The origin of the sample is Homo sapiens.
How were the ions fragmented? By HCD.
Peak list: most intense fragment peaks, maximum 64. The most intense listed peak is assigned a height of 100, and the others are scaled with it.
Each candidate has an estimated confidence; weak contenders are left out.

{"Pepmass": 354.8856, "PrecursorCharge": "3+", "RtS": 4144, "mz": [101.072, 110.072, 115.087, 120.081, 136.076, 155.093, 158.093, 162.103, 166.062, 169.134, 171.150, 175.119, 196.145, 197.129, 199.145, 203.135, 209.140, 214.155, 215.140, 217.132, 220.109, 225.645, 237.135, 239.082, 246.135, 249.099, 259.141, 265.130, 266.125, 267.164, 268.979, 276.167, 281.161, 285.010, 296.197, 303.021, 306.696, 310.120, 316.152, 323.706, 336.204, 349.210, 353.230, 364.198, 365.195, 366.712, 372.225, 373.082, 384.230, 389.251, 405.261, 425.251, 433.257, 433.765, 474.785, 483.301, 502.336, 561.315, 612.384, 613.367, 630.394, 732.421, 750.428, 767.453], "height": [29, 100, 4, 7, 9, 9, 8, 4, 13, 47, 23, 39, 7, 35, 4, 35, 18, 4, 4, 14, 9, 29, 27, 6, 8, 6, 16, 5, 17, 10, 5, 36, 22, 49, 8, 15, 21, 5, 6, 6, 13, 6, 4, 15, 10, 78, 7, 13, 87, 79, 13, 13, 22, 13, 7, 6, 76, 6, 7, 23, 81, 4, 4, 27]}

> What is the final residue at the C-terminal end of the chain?
Arginine [R].

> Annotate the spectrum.
175.119 = y1 +R | 276.167 = y2 +T | 389.251 = y3 +L | 502.336 = y4 +L | 630.394 = y5 +Q | 767.453 = y6 +H | 384.230 = y6++ | 433.765 = y7++ +V | 483.301 = y8++ +V | 197.129 = b2 +PV | 296.197 = b3 +V | 433.257 = b4 +H | 217.132 = b4++ | 561.315 = b5 +Q | 281.161 = b5++ | 158.093 = y1-NH3 | 259.141 = y2-NH3 | 372.225 = y3-NH3 | 612.384 = y5-H2O | 613.367 = y5-NH3 | 306.696 = y5-H2O++ | 750.428 = y6-NH3 | 425.251 = y7-NH3++ | 474.785 = y8-NH3++ | 169.134 = a2 | 405.261 = a4 | 349.210 = prec-NH3+++ | 171.150 = int(VV-CO) | 199.145 = int(VV) | 209.140 = int(VH-CO) | 215.140 = int(LT) | 237.135 = int(VH) | 266.125 = int(HQ) | 336.204 = int(VVH) | 365.195 = int(VHQ) | 101.072 = Q immonium | 110.072 = H immonium

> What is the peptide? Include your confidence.
PVVHQLLTR [almost certain]

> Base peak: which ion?
m/z 110.072 represents H immonium, namely the immonium ion of histidine.

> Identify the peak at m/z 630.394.
Assignment for m/z 630.394: y5, i.e. the last 5 residues (QLLTR), charge 1+.

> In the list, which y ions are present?
y1, y2, y3, y4, y5, y6, y7 and y8.